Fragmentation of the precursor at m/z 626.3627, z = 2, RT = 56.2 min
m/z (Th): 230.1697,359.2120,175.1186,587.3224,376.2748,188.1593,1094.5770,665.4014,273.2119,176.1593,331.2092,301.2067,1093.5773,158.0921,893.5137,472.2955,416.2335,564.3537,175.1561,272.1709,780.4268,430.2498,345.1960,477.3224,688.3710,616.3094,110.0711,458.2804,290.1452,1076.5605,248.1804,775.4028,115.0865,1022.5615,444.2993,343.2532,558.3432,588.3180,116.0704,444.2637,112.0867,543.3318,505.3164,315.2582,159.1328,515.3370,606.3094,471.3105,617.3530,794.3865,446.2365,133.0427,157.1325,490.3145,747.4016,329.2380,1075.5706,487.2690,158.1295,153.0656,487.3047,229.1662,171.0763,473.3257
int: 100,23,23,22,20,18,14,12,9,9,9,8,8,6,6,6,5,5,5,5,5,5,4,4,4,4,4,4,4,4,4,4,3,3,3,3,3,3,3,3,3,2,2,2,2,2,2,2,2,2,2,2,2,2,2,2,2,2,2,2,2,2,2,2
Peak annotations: 230.1697 [tag ion], 359.2120 [b1], 376.2748 [y1], 444.2993 [a2], 472.2955 [b2], 477.3224 [y2], 564.3537 [y3], 587.3224 [b3], 617.3530 [precursor-H2O++], 665.4014 [y4], 688.3710 [b4], 747.4016 [a5], 775.4028 [b5], 780.4268 [y5], 893.5137 [y6]
Sequence: (+229.16)-EIDTSTK(+229.16) (0.99)
Modifications: a TMT 6/10/11-plex tag on the N-terminus and a TMT 6/10/11-plex tag on K7 | Error: -1.2 ppm | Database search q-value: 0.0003 | From protein: Retinoblastoma-associated protein (RB1, P06400) | Residues: 137-143 | Organism: Homo sapiens | Measured neutral mass: 1250.711 Da | Residues the ladder does not order: none

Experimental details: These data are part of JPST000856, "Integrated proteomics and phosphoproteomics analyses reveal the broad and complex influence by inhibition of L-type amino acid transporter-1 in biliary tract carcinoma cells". Organism: Homo sapiens. Proteins were cut into peptides with trypsin. Measured on Q Exactive.